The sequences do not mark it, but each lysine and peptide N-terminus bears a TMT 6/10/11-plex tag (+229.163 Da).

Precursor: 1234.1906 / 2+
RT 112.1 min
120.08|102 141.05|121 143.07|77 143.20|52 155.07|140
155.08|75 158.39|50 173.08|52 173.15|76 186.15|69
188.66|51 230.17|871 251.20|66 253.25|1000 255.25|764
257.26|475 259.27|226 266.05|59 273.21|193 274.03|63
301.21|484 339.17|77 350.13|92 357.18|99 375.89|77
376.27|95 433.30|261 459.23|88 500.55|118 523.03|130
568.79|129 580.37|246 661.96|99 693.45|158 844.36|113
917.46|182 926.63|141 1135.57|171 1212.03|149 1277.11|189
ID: APGTTMEFAVAIVEQLFGK
Match confidence: highly likely
Formula: C108[13C]8H185N23[15N]2O31S; Bonds covered: 7 of 18; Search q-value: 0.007; Neutral mass: 2466.367 Da
Peak annotations: imm(F) 120.08, tag ion 230.17, a1 273.21, b1 301.21, int. VEQ-H2O 339.17, int. VEQ 357.18, y1 376.27, y2 433.30, y3 580.37, y4 693.45, b7 917.46, b9 1135.57

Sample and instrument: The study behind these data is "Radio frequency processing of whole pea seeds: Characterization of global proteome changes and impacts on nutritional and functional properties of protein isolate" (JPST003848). The sample originates from Lathyrus oleraceus subsp. oleraceus. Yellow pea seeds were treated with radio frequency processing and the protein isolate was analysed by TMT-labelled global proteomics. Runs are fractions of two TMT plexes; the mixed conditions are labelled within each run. The sample: material: seed protein isolate. Proteolytic enzyme: trypsin. Instrument | Q Exactive.